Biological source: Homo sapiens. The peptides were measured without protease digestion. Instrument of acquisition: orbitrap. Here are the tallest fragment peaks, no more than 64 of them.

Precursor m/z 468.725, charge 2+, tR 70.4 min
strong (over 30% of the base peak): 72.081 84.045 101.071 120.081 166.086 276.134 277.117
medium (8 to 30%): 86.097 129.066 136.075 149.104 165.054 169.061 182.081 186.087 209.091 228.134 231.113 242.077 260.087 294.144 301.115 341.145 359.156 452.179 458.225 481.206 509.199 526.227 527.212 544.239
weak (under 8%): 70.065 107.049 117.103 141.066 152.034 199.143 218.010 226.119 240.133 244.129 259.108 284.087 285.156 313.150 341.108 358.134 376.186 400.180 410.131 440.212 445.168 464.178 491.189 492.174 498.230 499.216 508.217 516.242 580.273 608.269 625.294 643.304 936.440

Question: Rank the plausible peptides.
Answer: GQDGSVVQF (prob. 99%)

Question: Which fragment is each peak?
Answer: y1 = 166.086, y2 = 294.144, b2 = 186.087, b3 = 301.115, b4 = 358.134, b5 = 445.168, b6 = 544.239, b7 = 643.304, y2-H2O = 276.134, y2-NH3 = 277.117, y3-NH3 = 376.186, b2-NH3 = 169.061, b3-NH3 = 284.087, b4-NH3 = 341.108, b6-H2O = 526.227, b6-NH3 = 527.212, b7-H2O = 625.294, a6 = 516.242, precursor = 936.440, int VV = 199.143, int GSV-H2O = 226.119, int VQ = 228.134, int DGS-H2O = 242.077, int GSV = 244.129, int DGS = 260.087, int DGSV = 359.156, immonium V = 72.081, immonium Q-NH3 = 84.045, immonium Q = 101.071, immonium F = 120.081

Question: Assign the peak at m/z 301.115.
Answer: The annotation at m/z 301.115 is b3, which stands for the first 3 residues (GQD), charge 1+.